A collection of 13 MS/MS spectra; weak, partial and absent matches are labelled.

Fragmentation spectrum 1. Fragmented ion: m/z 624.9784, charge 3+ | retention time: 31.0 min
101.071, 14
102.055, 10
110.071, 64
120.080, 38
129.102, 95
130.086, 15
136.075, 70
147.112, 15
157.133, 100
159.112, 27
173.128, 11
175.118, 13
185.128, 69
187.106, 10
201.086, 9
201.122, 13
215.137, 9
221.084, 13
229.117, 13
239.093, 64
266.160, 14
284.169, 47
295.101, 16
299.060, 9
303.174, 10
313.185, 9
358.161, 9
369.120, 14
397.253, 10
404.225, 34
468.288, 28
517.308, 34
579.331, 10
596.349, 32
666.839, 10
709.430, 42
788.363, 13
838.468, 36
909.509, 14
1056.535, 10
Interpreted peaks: 147.112 -> y1 | 284.169 -> y2 | 397.253 -> y3 | 468.288 -> y4 | 596.349 -> y5 | 709.430 -> y6 | 838.468 -> y7 | 909.509 -> y8 | 1056.535 -> y9 | 788.363 -> y13(2+) | 185.128 -> b2 | 129.102 -> y1-H2O | 130.086 -> y1-NH3 | 266.160 -> y2-H2O | 579.331 -> y5-NH3 | 157.133 -> a2 | 201.086 -> int. AE | 201.122 -> int. ID-CO | 229.117 -> int. ID | 313.185 -> int. IQA | 358.161 -> int. IDE | 101.071 -> immonium Q | 102.055 -> immonium E | 110.071 -> immonium H
Potential peptides: {"LAIDEQM(+15.99)M(+15.99)AEIQALHK": "high, 99%"}
Intensity explained: 64%

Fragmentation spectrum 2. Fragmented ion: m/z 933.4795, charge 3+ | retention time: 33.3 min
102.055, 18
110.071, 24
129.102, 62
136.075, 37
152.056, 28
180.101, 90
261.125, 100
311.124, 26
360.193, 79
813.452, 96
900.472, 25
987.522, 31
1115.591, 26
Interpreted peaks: 813.452 -> y8 | 900.472 -> y9 | 987.522 -> y10 | 1115.591 -> y11 | 261.125 -> b2 | 360.193 -> b3 | 110.071 -> immonium H
Potential peptides: {"IM(+15.99)VIDSIQVM(+15.99)HVADVQSSPGSVAQVR": "low, 60%"}

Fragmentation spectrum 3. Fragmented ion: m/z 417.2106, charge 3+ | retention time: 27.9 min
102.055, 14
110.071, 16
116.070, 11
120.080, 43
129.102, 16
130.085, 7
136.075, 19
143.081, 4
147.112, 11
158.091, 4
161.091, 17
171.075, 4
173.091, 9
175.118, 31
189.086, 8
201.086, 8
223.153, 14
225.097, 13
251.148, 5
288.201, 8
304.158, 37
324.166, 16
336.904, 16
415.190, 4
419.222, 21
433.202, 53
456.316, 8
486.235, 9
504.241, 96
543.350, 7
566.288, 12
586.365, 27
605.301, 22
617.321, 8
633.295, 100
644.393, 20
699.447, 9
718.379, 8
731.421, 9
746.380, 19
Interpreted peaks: 175.118 -> y1 | 304.158 -> y2 | 433.202 -> y3 | 504.241 -> y4 | 617.321 -> y5 | 633.295 -> b5 | 746.380 -> b6 | 158.091 -> y1-NH3 | 415.190 -> y3-H2O | 605.301 -> a5 | 718.379 -> a6 | 173.091 -> int. AE-CO | 201.086 -> int. AE | 102.055 -> immonium E | 120.080 -> immonium F
Potential peptides: {"FRAEELAEER": "high, 99%"}
Intensity explained: 60%

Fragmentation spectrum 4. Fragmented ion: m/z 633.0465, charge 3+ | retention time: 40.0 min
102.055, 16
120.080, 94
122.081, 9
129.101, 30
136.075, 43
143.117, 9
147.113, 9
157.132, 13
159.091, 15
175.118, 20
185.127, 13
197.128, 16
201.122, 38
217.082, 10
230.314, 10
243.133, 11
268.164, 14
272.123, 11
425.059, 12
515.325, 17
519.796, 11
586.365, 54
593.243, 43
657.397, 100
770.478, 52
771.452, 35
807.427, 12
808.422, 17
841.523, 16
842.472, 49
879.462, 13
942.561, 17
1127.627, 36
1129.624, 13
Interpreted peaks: 175.118 -> y1 | 515.325 -> y4 | 586.365 -> y5 | 657.397 -> y6 | 770.478 -> y7 | 841.523 -> y8 | 942.561 -> y9 | 842.472 -> b8 | 1127.627 -> b11 | 519.796 -> b10-H2O(2+) | 157.132 -> int. AL-CO | 185.127 -> int. AL | 102.055 -> immonium E
Potential peptides: {"VLRTETAALTAIAALQVR": "fairly high, 90%"}
Intensity explained: 47%

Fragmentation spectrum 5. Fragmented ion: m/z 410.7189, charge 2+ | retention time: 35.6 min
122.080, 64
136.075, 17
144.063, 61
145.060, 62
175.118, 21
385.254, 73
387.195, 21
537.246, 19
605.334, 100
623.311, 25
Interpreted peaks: 175.118 -> y1 | 385.254 -> y3 | 605.334 -> y5 | 145.060 -> b2 | 136.075 -> immonium Y
Potential peptides: {"SGAGYPLR": "high, 98%"}
Intensity explained: 59%

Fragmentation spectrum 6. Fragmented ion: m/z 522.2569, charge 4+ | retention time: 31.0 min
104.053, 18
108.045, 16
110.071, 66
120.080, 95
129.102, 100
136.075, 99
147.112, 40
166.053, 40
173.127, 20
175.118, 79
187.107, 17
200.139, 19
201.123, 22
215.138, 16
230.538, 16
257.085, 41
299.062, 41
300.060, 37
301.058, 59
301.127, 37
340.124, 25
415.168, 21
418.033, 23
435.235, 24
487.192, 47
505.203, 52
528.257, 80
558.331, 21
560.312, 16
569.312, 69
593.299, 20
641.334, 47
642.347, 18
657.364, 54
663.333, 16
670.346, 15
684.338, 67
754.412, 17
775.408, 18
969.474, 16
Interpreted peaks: 175.118 -> y1 | 569.312 -> y5 | 684.338 -> y6 | 969.474 -> y9 | 301.127 -> b2 | 415.168 -> b3 | 528.257 -> b4 | 641.334 -> b5 | 754.412 -> b6 | 104.053 -> immonium M | 110.071 -> immonium H | 136.075 -> immonium Y
Potential peptides: {"YHNIIIM(+15.99)TDADVDGSHIR": "high, 99%"}
Intensity explained: 40%

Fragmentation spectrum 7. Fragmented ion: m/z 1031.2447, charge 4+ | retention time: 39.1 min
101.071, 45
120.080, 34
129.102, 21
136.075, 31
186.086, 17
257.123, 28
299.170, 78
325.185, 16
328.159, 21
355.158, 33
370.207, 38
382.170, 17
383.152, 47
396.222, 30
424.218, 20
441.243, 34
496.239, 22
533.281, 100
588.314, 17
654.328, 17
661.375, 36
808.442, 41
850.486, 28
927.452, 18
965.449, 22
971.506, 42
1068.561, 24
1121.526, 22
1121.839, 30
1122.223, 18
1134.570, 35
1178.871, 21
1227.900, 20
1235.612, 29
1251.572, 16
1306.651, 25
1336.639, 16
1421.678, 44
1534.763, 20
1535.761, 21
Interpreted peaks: 533.281 -> y4 | 661.375 -> y5 | 808.442 -> y6 | 971.506 -> y7 | 1134.570 -> y8 | 1235.612 -> y9 | 1306.651 -> y10 | 1421.678 -> y11 | 1534.763 -> y12 | 1121.526 -> y29(3+) | 1178.871 -> y31(3+) | 1227.900 -> y32(3+) | 1251.572 -> y33(3+) | 299.170 -> b3 | 370.207 -> b4 | 441.243 -> b5 | 588.314 -> b6 | 424.218 -> b5-NH3 | 186.086 -> int. GQ | 257.123 -> int. GQA | 328.159 -> int. GQAA | 101.071 -> immonium Q | 120.080 -> immonium F | 136.075 -> immonium Y | 1535.761 -> y12+i
Potential peptides: {"LGQAAFTATYNNAETAKETSADNFAIDATYYFKPNFR": "fairly high, 90%"}
Intensity explained: 70%

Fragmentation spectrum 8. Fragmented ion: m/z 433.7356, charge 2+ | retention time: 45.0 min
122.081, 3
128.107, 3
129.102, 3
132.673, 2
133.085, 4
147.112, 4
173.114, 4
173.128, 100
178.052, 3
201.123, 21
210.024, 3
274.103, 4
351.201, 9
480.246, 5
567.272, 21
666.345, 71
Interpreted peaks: 147.112 -> y1 | 351.201 -> y3 | 480.246 -> y4 | 567.272 -> y5 | 666.345 -> y6 | 201.123 -> b2 | 129.102 -> y1-H2O | 173.128 -> a2 | 274.103 -> int. SEG
Potential peptides: {"SIVSEGFK": "high, 99%"}
Intensity explained: 91%

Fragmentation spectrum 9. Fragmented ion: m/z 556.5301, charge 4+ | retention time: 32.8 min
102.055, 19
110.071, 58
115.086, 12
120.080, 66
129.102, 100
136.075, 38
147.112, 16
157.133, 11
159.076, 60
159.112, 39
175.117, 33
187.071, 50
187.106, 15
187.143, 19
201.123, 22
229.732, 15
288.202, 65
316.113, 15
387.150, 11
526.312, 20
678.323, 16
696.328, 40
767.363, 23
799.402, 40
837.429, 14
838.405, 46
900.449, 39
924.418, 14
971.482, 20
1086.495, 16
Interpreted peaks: 175.117 -> y1 | 288.202 -> y2 | 526.312 -> y4 | 799.402 -> y7 | 900.449 -> y8 | 971.482 -> y9 | 696.328 -> b7 | 767.363 -> b8 | 838.405 -> b9 | 678.323 -> b7-H2O | 159.076 -> int. DA-CO | 159.112 -> int. SV-CO | 187.071 -> int. DA | 187.106 -> int. SV | 201.123 -> int. LS | 102.055 -> immonium E | 110.071 -> immonium H
Potential peptides: {"SHDALTAAALSVDATSGETHLR": "fairly high, 90%"}
Intensity explained: 64%

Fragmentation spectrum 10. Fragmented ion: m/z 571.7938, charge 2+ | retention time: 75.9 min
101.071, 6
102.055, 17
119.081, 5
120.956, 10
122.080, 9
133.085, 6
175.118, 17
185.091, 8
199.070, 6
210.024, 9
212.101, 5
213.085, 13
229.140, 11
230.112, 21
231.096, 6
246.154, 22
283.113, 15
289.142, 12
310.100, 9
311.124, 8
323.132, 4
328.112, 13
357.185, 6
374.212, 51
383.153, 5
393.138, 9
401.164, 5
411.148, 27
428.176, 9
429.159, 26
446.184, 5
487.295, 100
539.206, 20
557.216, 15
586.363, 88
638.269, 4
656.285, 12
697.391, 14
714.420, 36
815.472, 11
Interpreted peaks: 175.118 -> y1 | 246.154 -> y2 | 374.212 -> y3 | 487.295 -> y4 | 586.363 -> y5 | 714.420 -> y6 | 815.472 -> y7 | 199.070 -> b2 | 328.112 -> b3 | 429.159 -> b4 | 557.216 -> b5 | 656.285 -> b6 | 357.185 -> y3-NH3 | 697.391 -> y6-NH3 | 310.100 -> b3-H2O | 411.148 -> b4-H2O | 539.206 -> b5-H2O | 638.269 -> b6-H2O | 401.164 -> a4 | 212.101 -> int. TQ-H2O | 213.085 -> int. ET-H2O | 230.112 -> int. TQ | 231.096 -> int. ET | 446.184 -> int. SETQ | 101.071 -> immonium Q | 102.055 -> immonium E
Potential peptides: {"(-17.03)-QSETQVIQAR": "high, 99%"}
Intensity explained: 82%

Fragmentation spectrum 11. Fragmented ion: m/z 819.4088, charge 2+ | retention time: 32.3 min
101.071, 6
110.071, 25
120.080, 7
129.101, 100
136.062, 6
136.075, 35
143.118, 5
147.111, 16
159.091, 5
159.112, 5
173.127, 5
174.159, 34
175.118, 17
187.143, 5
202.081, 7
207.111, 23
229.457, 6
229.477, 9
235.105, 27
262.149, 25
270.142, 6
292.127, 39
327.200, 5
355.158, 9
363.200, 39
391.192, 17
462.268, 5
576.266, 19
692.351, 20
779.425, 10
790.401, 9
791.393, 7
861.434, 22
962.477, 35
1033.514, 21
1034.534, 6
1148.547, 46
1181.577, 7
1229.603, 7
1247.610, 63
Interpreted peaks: 175.118 -> y1 | 262.149 -> y2 | 576.266 -> y5 | 790.401 -> y7 | 861.434 -> y8 | 962.477 -> y9 | 1033.514 -> y10 | 1148.547 -> y11 | 1247.610 -> y12 | 235.105 -> b2 | 292.127 -> b3 | 391.192 -> b4 | 1229.603 -> y12-H2O | 207.111 -> a2 | 363.200 -> a4 | 327.200 -> int. AGVV | 101.071 -> immonium Q | 136.075 -> immonium Y
Potential peptides: {"YAGVVDATATIAQDSR": "high, 99%"}
Intensity explained: 60%

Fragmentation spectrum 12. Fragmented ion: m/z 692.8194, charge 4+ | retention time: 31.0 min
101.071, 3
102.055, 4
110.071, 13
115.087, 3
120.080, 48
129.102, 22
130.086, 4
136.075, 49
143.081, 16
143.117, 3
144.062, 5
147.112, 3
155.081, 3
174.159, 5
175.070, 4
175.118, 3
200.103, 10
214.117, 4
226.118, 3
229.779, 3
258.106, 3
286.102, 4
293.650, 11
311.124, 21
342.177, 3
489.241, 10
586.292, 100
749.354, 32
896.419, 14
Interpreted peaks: 175.118 -> y1 | 489.241 -> y4 | 586.292 -> y5 | 293.650 -> y5(2+) | 749.354 -> y6 | 896.419 -> y7 | 143.081 -> b2 | 214.117 -> b3 | 342.177 -> b4 | 115.087 -> a2 | 155.081 -> int. PG | 175.070 -> int. SS | 200.103 -> int. AQ | 258.106 -> int. QE | 101.071 -> immonium Q | 102.055 -> immonium E | 110.071 -> immonium H | 120.080 -> immonium F | 136.075 -> immonium Y
Potential peptides: {"AAAQESGATVHMGVTASSDTFYPGQER": "fairly high, 90%"}
Intensity explained: 82%

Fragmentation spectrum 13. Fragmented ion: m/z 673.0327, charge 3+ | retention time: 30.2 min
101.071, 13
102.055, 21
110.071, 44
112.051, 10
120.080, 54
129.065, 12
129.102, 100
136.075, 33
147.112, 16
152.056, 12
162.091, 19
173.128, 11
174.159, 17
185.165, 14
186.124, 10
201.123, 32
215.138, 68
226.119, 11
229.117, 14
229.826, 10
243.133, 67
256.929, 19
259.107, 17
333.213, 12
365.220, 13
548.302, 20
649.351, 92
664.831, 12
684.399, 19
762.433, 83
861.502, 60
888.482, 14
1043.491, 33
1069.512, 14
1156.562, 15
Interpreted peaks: 147.112 -> y1 | 333.213 -> y3 | 548.302 -> y5 | 649.351 -> y6 | 762.433 -> y7 | 861.502 -> y8 | 243.133 -> b2 | 1043.491 -> b10 | 129.102 -> y1-H2O | 215.138 -> a2 | 201.123 -> int. EV-CO | 229.117 -> int. EV | 101.071 -> immonium Q | 102.055 -> immonium E
Potential peptides: {"LEVENKSEGGIVLTSQSVK": "fairly high, 90%"}
Intensity explained: 62%

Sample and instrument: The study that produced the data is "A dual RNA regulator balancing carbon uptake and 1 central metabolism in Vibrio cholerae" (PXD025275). Origin (species): Vibrio cholerae O1 biovar El Tor str. N16961. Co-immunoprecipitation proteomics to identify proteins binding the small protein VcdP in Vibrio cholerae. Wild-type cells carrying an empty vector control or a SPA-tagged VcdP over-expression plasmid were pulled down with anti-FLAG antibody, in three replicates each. Anti-FLAG co-immunoprecipitation from mid-log LB cultures; SP3 cleanup, reduction, alkylation, trypsin digestion; nanoLC on Acclaim PepMap C18 (50 cm) coupled to Q Exactive Plus; Proteome Discoverer SequestHT search. Sample conditions: material: cell lysate immunoprecipitate; genotype: wild type with SPA-tagged vcdP over-expression plasmid; treatment: anti-FLAG pull-down; medium: LB; time: mid-log phase. Proteolysis was carried out with trypsin. Peptides were fragmented with HCD and the spectra were recorded on Q Exactive Plus.